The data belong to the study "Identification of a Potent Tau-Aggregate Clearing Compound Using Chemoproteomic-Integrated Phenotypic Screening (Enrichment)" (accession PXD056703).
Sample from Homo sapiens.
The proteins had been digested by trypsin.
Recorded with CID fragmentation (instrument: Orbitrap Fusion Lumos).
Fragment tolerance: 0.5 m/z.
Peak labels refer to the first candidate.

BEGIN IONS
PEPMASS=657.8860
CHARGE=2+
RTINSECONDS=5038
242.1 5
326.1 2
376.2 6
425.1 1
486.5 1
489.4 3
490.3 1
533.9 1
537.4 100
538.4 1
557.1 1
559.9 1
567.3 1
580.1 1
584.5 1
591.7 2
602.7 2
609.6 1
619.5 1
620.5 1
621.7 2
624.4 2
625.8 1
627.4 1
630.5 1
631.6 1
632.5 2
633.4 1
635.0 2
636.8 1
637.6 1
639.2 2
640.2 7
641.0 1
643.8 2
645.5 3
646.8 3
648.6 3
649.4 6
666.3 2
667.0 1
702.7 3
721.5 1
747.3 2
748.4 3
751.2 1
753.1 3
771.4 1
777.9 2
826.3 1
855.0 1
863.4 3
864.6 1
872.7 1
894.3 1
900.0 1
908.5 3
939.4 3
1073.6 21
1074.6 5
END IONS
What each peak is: 537.4 = y7^2, 1073.6 = y7, 376.2 = y1, 1074.6 = y7+i, 242.1 = b2, 489.4 = y2, 748.4 = y4, 863.4 = y5, 939.4 = b8, 666.3 = b6, 864.6 = y5+i, 490.3 = y2+i
Match: IQPLDVC(cam)IK(tmt), 0.99
Chemical formula: C56[13C]4H104N13[15N]O16S
Calculated mass: 1313.7580 Da
Matched intensity: 65%
Bond coverage: 6 of 8
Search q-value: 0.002
Source protein: Pogo transposable element with ZNF domain (POGZ, Q7Z3K3)
Residues: 1261-1269
Protein's organism: Homo sapiens
Stretches of unproven order: I1-Q2, P3-L4